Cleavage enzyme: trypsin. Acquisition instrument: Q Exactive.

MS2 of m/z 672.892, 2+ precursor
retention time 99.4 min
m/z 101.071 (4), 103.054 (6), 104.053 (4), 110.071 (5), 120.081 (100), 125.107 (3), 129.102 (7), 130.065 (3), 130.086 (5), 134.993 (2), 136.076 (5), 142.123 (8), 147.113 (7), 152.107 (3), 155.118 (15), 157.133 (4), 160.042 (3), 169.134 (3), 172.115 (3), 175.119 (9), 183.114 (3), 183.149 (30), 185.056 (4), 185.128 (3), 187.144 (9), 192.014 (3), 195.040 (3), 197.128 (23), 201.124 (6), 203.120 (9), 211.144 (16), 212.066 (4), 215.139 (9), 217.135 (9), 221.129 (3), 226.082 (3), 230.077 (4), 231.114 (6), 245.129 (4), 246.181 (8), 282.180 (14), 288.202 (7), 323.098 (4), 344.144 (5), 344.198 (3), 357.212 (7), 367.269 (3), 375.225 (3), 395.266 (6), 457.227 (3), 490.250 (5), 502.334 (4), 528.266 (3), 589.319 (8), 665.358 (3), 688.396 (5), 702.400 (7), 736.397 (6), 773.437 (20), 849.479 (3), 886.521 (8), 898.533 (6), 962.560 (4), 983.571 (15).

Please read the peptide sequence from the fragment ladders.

A precursor at m/z 672.892 with charge 2+ means a neutral mass of 1343.769 Da.

The y-ion series, read from the C-terminus, with a start of 19.018 (water plus a proton):
y1 147.113: +128.095 = K
y2 246.181: +99.068 = V
y3 375.225: +129.044 = E
y4 490.250: +115.025 = D
y5 589.319: +99.069 = V
y6 702.400: +113.081 = L/I
y7 773.437: +71.037 = A
y8 886.521: +113.084 = L/I
y9 983.571: +97.050 = P
Delta (MH+ - last y): 361.21 = residues not identified by this step

These steps get as far as <361.21>PLALVDEVK, leaving the gaps open. Mass does not tell L from I, so L stands for either.

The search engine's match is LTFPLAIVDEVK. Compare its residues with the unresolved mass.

361.21 Da is LTF, whose residues add up to 361.200.
Whole peptide: calculated 1343.770 Da, measured 1343.769.

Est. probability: 0.98
Ion assignments:
147.113	y1
246.181	y2
375.225	y3
490.250	y4
589.319	y5
702.400	y6
773.437	y7
886.521	y8
983.571	y9
215.139	b2
129.102	y1-H2O
130.086	y1-NH3
357.212	y3-H2O
197.128	b2-H2O
344.198	b3-H2O
187.144	a2
157.133	int(LA-CO)
183.149	int(PL-CO)
185.128	int(LA)
211.144	int(PL)
217.135	int(FP-CO)
245.129	int(FP)
282.180	int(PLA)
344.144	int(VDE)
395.266	int(PLAI)
457.227	int(IVDE)
120.081	F immonium
Apparently also in the isolation window: DNQALENHMLLAFTELR, 3+, precursor 672.34. Ions: y1 175.119, b2 230.077, y2 288.202, y5 665.358, y6 736.397, y7 849.479, y8 962.560